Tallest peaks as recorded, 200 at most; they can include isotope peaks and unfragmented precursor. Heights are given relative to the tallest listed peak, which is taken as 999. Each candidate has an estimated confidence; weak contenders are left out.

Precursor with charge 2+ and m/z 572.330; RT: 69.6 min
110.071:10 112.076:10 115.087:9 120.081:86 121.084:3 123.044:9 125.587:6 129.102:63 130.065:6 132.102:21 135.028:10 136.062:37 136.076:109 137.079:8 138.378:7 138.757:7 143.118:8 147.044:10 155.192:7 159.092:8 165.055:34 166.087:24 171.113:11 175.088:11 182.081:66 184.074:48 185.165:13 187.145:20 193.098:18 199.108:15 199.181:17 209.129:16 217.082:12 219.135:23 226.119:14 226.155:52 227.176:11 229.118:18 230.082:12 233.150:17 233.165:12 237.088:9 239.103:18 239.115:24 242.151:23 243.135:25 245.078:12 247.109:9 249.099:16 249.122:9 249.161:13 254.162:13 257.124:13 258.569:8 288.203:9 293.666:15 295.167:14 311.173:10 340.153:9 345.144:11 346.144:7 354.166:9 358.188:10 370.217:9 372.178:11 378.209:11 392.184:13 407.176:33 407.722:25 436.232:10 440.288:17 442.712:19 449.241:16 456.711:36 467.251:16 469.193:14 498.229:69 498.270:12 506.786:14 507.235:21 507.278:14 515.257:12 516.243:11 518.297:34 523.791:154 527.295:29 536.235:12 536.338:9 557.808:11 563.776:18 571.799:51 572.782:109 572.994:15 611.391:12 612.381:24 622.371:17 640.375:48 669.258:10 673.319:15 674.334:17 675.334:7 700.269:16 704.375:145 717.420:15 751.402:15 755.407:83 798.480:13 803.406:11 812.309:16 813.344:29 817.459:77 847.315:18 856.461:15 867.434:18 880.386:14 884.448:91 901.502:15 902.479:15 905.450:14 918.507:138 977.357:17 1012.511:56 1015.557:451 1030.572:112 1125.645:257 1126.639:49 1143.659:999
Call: KPTIWTERL 95%
Mods: none; Elemental formula: C53H86N14O14; Calculated monoisotopic mass: 1142.6448 Da; Explained intensity: 41%; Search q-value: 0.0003; Protein's organism: Homo sapiens; Observed mass: 1142.645 Da; Order not shown by the fragments: T6-E7
Peak labels: y1 (132.102), immonium W (159.092), b2-17 (209.129), b2 (226.155), y2 (288.203), b4 (440.288), b8-17^2 (498.270), b8^2 (506.786), y4 (518.297), y5 (704.375), y6 (817.459), b7 (856.461), y7 (918.507), y8 (1015.557), precursor (1143.659)

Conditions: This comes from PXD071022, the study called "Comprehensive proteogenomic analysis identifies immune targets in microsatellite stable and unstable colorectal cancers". The sample originates from Homo sapiens. Sample details: material: primary tumor tissue (colon); clinical group: colorectal adenocarcinoma; extract: HLA class I peptides (W6/32 immunoprecipitation). The peptides were not produced by a protease digestion step. The instrument used was Orbitrap Ascend.